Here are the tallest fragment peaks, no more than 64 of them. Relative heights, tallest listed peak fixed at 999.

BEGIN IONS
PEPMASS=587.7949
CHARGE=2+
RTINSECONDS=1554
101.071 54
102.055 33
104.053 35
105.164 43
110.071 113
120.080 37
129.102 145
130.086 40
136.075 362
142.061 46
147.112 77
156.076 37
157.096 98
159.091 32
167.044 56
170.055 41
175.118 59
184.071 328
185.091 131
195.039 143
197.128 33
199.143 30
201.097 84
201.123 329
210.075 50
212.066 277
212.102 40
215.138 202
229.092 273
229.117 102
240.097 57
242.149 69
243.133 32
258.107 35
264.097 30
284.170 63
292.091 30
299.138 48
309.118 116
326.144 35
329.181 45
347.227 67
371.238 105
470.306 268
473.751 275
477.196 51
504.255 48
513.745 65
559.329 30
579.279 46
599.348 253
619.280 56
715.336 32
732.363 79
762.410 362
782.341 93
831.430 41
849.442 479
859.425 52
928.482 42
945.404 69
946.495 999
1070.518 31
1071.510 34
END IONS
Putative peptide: NNPSYEVRPV 0.99
Calculated mass: 1173.5778 Da; Precursor mass error: -2.2 ppm; Backbone bonds with an ion: 7 of 9; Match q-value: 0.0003; Observed mass: 1173.575 Da
Peak identities:
| m/z | ion |
|---|---|
| 215.138 | y2 |
| 371.238 | y3 |
| 470.306 | y4 |
| 599.348 | y5 |
| 762.410 | y6 |
| 849.442 | y7 |
| 946.495 | y8 |
| 473.751 | y8++ |
| 229.092 | b2 |
| 326.144 | b3 |
| 197.128 | y2-H2O |
| 831.430 | y7-H2O |
| 928.482 | y8-H2O |
| 212.066 | b2-NH3 |
| 309.118 | b3-NH3 |
| 201.097 | a2 |
| 579.279 | precursor-NH3++ |
| 157.096 | internal PS-CO |
| 185.091 | internal PS |
| 201.123 | internal EV-CO |
| 212.102 | internal NP |
| 229.117 | internal EV |
| 477.196 | internal PSYE |
| 732.363 | internal PSYEVR |
| 102.055 | imm E |
| 136.075 | imm Y |

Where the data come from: The origin of the sample is Actinia fragacea. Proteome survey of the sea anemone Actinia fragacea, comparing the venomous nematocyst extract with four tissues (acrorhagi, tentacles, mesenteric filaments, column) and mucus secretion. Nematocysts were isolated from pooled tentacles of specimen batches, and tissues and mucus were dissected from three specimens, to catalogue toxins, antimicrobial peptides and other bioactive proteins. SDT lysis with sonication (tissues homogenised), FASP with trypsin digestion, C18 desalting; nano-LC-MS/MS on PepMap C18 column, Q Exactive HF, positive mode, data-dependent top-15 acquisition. Recorded for this sample: extract: SDT buffer protein extract, trypsin digest. Digestion: trypsin. Setup: Q Exactive HF, HCD.